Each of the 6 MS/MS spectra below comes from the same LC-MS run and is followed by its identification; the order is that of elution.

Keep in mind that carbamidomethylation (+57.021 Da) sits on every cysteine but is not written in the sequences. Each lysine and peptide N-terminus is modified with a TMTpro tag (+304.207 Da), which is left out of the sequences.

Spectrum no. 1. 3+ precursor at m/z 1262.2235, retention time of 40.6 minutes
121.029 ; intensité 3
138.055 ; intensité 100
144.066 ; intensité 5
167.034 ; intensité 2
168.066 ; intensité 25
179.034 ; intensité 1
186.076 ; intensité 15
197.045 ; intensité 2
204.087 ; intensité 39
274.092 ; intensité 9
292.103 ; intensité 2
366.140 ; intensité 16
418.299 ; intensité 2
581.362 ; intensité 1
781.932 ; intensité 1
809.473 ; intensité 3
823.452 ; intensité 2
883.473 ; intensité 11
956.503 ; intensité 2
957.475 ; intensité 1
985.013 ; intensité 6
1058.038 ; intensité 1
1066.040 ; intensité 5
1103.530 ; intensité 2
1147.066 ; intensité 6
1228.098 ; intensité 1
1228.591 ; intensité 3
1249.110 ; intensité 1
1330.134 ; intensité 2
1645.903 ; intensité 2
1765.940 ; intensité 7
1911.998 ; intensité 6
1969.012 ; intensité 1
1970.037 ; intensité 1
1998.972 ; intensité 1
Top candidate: LYLDHNN[Glycan:HexNAc4Hex6Fuc1NeuAc1]LTR
P(correct): 0.90
Close rivals: -
Molecular formula: C148[13C]7H251N23[15N]2O82; Calculated monoisotopic mass: 3783.6415 Da; Precursor mass error: +1.9 ppm; Backbone bonds with an ion: 3 of 9
Peak assignments: HexNAc fragment oxonium 138.055; HexNAc fragment oxonium 144.066; HexNAc-2H2O oxonium 168.066; HexNAc-H2O oxonium 186.076; HexNAc oxonium 204.087; NeuAc-H2O oxonium 274.092; NeuAc oxonium 292.103; HexHexNAc oxonium 366.140; b1 418.299; b2 581.362; Y0++ 781.932; b4 809.473; Y1++ 883.473; Y1+Fuc++ 956.503; Y2++ 985.013; Y2+Fuc++ 1058.038; Y3++ 1066.040; Y4++ 1147.066; Y5++ 1228.098; Y5++ M+1 1228.591; Y1 1765.940; Y1+Fuc 1911.998; Y2 1969.012

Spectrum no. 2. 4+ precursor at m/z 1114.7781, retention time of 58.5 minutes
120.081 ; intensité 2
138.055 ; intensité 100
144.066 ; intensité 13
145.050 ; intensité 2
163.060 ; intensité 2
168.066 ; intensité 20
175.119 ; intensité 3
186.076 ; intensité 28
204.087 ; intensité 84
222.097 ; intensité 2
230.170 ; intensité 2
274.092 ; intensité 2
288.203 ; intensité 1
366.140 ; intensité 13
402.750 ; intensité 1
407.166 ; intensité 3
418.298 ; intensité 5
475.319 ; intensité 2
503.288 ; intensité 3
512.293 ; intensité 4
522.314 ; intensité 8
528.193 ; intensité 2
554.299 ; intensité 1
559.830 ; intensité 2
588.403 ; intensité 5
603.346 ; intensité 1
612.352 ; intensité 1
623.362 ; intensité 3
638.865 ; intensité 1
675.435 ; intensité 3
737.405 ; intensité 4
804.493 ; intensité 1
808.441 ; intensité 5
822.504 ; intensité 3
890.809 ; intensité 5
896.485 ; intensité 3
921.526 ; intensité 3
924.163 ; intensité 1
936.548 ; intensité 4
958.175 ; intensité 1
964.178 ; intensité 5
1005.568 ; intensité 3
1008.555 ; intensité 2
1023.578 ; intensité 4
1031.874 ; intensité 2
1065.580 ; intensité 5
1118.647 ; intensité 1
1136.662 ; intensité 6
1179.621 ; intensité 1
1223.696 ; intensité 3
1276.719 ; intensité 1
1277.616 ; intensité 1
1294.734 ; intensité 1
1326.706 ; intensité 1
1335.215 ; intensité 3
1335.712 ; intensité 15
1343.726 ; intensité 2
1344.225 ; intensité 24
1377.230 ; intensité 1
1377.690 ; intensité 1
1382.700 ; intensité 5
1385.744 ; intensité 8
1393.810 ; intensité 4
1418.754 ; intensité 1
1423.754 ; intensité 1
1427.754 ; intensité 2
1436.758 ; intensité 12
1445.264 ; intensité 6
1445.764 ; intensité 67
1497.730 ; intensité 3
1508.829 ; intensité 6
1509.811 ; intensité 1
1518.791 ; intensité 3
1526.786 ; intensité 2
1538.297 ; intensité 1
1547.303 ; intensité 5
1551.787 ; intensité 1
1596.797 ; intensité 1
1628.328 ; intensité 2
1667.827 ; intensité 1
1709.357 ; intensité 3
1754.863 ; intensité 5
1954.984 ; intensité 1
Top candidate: LGLSFNSISAVDN[Glycan:HexNAc4Hex5Fuc1]GSLANTPHLR
P(correct): 0.90
Close rivals: -
Molecular formula: C179[13C]7H304N36[15N]2O86; Calculated monoisotopic mass: 4455.0758 Da; Precursor mass error: +1.7 ppm; Backbone bonds with an ion: 21 of 22
Peak assignments: immonium F 120.081; HexNAc fragment oxonium 138.055; HexNAc fragment oxonium 144.066; HexNAc-2H2O oxonium 168.066; y1 175.119; HexNAc-H2O oxonium 186.076; HexNAc oxonium 204.087; y2 288.203; HexHexNAc oxonium 366.140; b1 418.298; b2 475.319; y4 522.314; Hex2HexNAc oxonium 528.193; b3 588.403; y5 623.362; b4 675.435; y6 737.405; b5-H2O 804.493; y7 808.441; b5 822.504; Y0+++ 896.485; y8 921.526; b6 936.548; Y1+++ 964.178; b7-H2O 1005.568; y9 1008.555; b7 1023.578; Y2+++ 1031.874; y10 1065.580; b8-H2O 1118.647; b8 1136.662; y11 1179.621; b9 1223.696; b10-H2O 1276.719; y12-NH3 1277.616; b10 1294.734; Y0++ 1344.225; b11 1393.810; Y1++ 1445.764; b12 1508.829; Y1+Fuc++ 1518.791; Y2++ 1547.303; y15 1551.787; Y3++ 1628.328; Y4++ 1709.357

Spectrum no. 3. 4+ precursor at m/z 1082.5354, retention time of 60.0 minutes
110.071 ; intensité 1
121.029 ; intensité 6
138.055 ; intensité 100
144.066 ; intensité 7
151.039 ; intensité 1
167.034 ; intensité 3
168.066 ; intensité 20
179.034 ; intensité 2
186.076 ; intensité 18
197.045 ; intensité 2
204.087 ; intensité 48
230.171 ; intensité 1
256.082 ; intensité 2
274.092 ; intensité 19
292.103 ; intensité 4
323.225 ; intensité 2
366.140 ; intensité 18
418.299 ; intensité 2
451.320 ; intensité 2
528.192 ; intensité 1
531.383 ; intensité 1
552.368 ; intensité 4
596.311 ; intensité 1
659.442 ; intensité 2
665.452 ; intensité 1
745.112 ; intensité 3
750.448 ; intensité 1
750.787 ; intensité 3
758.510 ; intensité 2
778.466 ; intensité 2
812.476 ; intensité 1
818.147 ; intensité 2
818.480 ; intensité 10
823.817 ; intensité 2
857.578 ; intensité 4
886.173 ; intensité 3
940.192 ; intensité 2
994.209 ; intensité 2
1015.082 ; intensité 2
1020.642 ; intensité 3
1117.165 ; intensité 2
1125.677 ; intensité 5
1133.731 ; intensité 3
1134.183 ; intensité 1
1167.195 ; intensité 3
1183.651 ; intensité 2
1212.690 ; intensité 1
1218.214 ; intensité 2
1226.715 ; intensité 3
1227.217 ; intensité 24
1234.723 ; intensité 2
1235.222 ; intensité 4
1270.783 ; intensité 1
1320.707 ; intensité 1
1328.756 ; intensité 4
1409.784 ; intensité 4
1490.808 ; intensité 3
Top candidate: LLQVVYLHSNNITK with an N-glycan of about 2077 Da, composition not settled
P(correct): 0.90
Close rivals: -
Peak assignments: immonium H 110.071; HexNAc fragment oxonium 138.055; HexNAc fragment oxonium 144.066; HexNAc-2H2O oxonium 168.066; HexNAc-H2O oxonium 186.076; HexNAc oxonium 204.087; HexHexNAc oxonium 366.140; b1 418.299; y1 451.320; Hex2HexNAc oxonium 528.192; b2 531.383; y2 552.368; b3 659.442; y3 665.452; Y0+++ 750.787; b4 758.510; Y1+++ 818.480; b5 857.578; Y2+++ 886.173; Y3+++ 940.192; Y4+++ 994.209; b6 1020.642; Y0++ 1125.677; b7 1133.731; Y1++ 1227.217; b8 1270.783; Y2++ 1328.756; Y3++ 1409.784; Y4++ 1490.808

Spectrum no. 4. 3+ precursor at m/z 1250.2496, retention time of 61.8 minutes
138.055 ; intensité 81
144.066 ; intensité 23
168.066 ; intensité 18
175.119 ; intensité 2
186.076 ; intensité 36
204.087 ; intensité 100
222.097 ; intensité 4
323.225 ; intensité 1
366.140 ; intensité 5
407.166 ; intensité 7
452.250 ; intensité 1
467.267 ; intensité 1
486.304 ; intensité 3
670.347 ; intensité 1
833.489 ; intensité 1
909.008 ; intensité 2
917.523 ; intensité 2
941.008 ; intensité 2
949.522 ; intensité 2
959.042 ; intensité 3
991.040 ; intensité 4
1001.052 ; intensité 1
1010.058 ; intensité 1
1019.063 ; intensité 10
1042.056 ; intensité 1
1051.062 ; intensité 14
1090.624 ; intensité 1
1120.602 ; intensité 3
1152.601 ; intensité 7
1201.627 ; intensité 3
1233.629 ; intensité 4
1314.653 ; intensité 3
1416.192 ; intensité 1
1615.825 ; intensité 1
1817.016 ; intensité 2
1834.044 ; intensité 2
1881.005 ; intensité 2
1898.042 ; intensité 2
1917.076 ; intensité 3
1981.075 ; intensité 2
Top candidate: M[Oxidation]IENGSLSFLPTLR with an N-glycan of about 1851 Da, composition not settled
P(correct): 0.90
Close rivals: -
Peak assignments: HexNAc fragment oxonium 138.055; HexNAc fragment oxonium 144.066; HexNAc-2H2O oxonium 168.066; y1 175.119; HexNAc-H2O oxonium 186.076; HexNAc oxonium 204.087; HexHexNAc oxonium 366.140; b1 452.250; y4 486.304; y7 833.489; Y0++ 949.522; Y1++ 1051.062; y10 1090.624; Y3++ 1233.629; Y4++ 1314.653; Y0 1898.042

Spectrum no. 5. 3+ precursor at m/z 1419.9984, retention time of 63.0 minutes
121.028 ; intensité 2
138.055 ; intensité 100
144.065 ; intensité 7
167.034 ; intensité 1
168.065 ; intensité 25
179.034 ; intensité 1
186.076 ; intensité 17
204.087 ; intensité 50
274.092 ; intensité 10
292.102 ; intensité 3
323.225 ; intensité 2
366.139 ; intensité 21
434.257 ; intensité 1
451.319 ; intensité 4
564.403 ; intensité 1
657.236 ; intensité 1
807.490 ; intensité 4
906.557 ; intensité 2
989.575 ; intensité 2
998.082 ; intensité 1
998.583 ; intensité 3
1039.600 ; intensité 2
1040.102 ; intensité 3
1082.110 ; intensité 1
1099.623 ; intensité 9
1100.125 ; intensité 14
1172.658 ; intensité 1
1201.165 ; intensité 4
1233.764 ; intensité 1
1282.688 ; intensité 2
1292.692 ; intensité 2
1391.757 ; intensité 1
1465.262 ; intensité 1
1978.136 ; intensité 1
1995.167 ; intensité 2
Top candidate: EVN[Glycan:HexNAc5Hex5Fuc1NeuAc1]DTLLVNELK
P(correct): 0.90
Close rivals: -
Molecular formula: C163[13C]14H295N23[15N]4O90; Calculated monoisotopic mass: 4256.9688 Da; Precursor mass error: +1.1 ppm; Backbone bonds with an ion: 6 of 11
Peak assignments: HexNAc fragment oxonium 138.055; HexNAc fragment oxonium 144.065; HexNAc-2H2O oxonium 168.065; HexNAc-H2O oxonium 186.076; HexNAc oxonium 204.087; NeuAc-H2O oxonium 274.092; NeuAc oxonium 292.102; HexHexNAc oxonium 366.139; b1 434.257; y1 451.319; y2 564.403; HexHexNAcNeuAc oxonium 657.236; y4 807.490; y5 906.557; Y0++ 998.082; Y0++ M+1 998.583; Y1++ 1099.623; Y1++ M+1 1100.125; Y1+Fuc++ 1172.658; Y2++ 1201.165; y8 1233.764; Y0 1995.167

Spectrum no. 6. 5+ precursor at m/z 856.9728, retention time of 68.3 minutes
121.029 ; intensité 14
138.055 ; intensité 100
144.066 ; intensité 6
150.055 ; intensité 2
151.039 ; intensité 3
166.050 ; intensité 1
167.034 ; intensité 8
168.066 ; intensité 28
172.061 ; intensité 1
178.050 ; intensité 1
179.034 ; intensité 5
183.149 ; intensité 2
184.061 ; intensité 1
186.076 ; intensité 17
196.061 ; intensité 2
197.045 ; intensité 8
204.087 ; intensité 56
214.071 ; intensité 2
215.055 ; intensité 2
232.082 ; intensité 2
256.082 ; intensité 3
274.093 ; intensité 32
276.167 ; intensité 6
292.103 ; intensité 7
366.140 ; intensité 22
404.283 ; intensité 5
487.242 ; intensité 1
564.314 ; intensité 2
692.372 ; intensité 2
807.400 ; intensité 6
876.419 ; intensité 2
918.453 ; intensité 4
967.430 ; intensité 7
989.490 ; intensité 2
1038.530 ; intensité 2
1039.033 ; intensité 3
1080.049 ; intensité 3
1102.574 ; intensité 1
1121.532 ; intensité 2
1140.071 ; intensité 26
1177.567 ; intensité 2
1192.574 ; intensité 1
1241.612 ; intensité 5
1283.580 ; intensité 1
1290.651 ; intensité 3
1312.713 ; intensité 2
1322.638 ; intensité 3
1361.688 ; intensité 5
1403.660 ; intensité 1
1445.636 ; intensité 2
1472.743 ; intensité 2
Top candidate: VCQDCPLLAPLN[Glycan:HexNAc4Hex5NeuAc2]DTR
P(correct): 0.90
Close rivals: -
Molecular formula: C165[13C]7H283N29[15N]2O89S2; Calculated monoisotopic mass: 4279.8189 Da; Precursor mass error: +2.0 ppm; Backbone bonds with an ion: 9 of 14
Peak assignments: HexNAc fragment oxonium 138.055; HexNAc fragment oxonium 144.066; HexNAc-2H2O oxonium 168.066; HexNAc-H2O oxonium 186.076; HexNAc oxonium 204.087; NeuAc-H2O oxonium 274.093; y2 276.167; NeuAc oxonium 292.103; HexHexNAc oxonium 366.140; b1 404.283; b2 564.314; b3 692.372; b4 807.400; b5 967.430; Y0++ 1038.530; Y0++ M+1 1039.033; Y1++ 1140.071; b7 1177.567; Y2++ 1241.612; b8 1290.651; Y3++ 1322.638; b9 1361.688; Y4++ 1403.660

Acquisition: The sample under study is from Homo sapiens. Guanidine HCl extracts of valve leaflets; reduction, alkylation, trypsin/LysC digestion, C18 cleanup, TMTpro 16plex labelling, HILIC-Z glycopeptide enrichment into 16 fractions; nanoLC C18 on Orbitrap Ascend with HCD-alt-EThcD. Conditions of this sample: material: aortic valve leaflet; extract: guanidine HCl extract, glycopeptide enriched (HILIC-Z); multiplexed groups: control valve, noncalcified and calcified regions of diseased valve, pooled reference. Protein digestion was performed with trypsin. Tandem mass spectra were obtained on Orbitrap Ascend by means of HCD fragmentation.